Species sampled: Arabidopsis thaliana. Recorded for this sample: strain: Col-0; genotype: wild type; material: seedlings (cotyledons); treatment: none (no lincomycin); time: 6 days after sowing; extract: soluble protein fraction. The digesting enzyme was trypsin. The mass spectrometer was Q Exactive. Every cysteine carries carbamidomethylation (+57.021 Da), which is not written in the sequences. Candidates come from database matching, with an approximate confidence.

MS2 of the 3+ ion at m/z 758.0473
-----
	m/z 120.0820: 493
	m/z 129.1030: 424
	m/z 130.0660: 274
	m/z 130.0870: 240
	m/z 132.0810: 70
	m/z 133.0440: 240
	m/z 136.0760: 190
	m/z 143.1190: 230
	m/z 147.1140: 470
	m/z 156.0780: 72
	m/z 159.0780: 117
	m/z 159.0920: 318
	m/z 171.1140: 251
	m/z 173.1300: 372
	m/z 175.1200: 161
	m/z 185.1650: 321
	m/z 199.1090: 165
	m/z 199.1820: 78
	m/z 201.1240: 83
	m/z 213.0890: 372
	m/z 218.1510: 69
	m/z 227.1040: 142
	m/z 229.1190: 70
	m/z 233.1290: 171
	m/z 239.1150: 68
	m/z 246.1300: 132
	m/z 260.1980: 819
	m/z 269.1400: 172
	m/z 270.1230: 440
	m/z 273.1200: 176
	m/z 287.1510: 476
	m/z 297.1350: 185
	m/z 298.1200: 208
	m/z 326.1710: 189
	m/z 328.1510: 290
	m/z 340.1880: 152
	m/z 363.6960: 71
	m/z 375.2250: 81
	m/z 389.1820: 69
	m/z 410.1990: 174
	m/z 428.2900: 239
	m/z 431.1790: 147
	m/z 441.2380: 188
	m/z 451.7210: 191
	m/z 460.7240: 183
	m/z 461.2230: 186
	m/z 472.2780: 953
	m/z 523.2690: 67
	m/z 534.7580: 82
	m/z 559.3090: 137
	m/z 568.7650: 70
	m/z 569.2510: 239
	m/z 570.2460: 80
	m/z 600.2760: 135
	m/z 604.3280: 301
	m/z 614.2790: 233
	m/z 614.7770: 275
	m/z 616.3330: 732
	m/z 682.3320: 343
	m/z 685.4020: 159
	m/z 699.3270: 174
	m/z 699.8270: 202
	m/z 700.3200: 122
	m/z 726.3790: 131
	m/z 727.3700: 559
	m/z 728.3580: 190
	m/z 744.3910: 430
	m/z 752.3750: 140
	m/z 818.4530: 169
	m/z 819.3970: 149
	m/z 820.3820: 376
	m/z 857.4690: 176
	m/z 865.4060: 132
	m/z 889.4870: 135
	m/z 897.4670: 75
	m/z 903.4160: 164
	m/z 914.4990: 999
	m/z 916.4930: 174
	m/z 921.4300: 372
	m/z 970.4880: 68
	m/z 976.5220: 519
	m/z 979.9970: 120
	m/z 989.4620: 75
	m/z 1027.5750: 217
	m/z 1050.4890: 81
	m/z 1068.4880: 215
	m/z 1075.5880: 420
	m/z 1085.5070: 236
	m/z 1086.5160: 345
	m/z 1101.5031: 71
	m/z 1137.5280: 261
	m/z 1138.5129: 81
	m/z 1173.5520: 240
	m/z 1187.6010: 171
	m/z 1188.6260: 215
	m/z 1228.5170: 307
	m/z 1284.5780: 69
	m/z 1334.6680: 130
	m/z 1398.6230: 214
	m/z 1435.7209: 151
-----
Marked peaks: 914.4990 is y9, 472.2780 is y4, 260.1980 is y2, 616.3330 is y6, 727.3700 is y7-17, 120.0820 is imm(F), 287.1510 is a2, 147.1140 is y1, 744.3910 is y7, 129.1030 is y1-18, 820.3820 is b7-17, 213.0890 is int(PD), 921.4300 is b8-17, 682.3320 is b6-18, 159.0920 is imm(W), 1228.5170 is b10-17, 614.7770 is b10-18^2 isotope, 171.1140 is int(IG), 130.0870 is y1-17, 133.0440 is imm(C(cam)), 569.2510 is b5-18, 1085.5070 is b9, 614.2790 is b10-18^2, 143.1190 is int(IG-28), 1027.5750 is y10, 1068.4880 is b9-17, 1398.6230 is b12-17, 298.1200 is b2-17, 699.8270 is b12-17^2, 326.1710 is int(PDL), 461.2230 is b8-17^2, 297.1350 is b2-18, 460.7240 is b8-18^2, 273.1200 is int(GSQ), 857.4690 is y8, 410.1990 is b7-18^2, 699.3270 is b12-18^2, 1187.6010 is y11, 1435.7209 is y13, 819.3970 is b7-18, 752.3750 is precursor-17^3, 559.3090 is y5, 726.3790 is y7-18, 1334.6680 is y12, 201.1240 is int(DL-28), 534.7580 is b9-17^2, 375.2250 is y3, 897.4670 is y9-17, 363.6960 is y7-18^2, 229.1190 is int(DL), 239.1150 is int(HT), 970.4880 is y18-18^2
Suggested sequence: QWGSQLHTFCIGLQGSPDLK
Certainty: almost certain, 99%
Competing matches: none close
Mods: only the fixed ones; Formula: C101H154N28O30S; Calculated mass: 2271.1106 Da; Mass error: +4.1 ppm; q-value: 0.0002; Precursor neutral mass: 2271.120 Da; Residues whose order the peaks leave open: Q1-H7